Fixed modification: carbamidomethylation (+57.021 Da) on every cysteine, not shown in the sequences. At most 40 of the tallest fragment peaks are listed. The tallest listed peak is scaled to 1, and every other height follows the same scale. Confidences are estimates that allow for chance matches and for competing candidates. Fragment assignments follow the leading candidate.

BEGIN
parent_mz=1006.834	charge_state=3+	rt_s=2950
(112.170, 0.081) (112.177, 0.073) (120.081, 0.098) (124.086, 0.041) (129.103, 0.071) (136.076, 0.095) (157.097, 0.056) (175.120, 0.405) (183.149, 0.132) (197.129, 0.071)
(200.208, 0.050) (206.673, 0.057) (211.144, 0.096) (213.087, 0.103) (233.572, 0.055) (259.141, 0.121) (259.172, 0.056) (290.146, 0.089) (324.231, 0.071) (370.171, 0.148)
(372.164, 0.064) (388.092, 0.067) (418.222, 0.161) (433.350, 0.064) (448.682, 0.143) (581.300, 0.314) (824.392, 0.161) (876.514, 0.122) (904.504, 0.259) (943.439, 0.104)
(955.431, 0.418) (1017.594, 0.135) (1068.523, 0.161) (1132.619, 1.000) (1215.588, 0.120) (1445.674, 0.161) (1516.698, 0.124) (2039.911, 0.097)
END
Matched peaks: 175.120 y1 | 290.146 y2 | 581.300 y4 | 824.392 y6 | 955.431 y7 | 1068.523 y8 | 1215.588 y9 | 1445.674 y11 | 1516.698 y12 | 943.439 y16++ | 418.222 b3 | 904.504 b7 | 1017.594 b8 | 1132.619 b9 | 876.514 a7 | 183.149 internal PL-CO | 211.144 internal PL | 213.087 internal DP | 324.231 internal PLI | 370.171 internal PSGQ | 120.081 Imm-F | 136.076 Imm-Y
Peptide candidates: {"FNRYPLIIDPSGQATEFIMNEYKDR via the M+1 peak": "probable, 90%"}
Molecular formula: C136H205N35O41S
From protein: Cytoplasmic dynein 1 heavy chain 1 (DYNC1H1, Q14204)
Location: 3583-3607
Neutral mass: 3017.480 Da (M+1 peak)
Order not fixed by the main ion series: F1-R3, Y4-I7, P10-Q13, T15-E16, N20-E21, Y22-K23

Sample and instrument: The sample comes from Homo sapiens. Enzyme: trypsin. Fragmentation: HCD.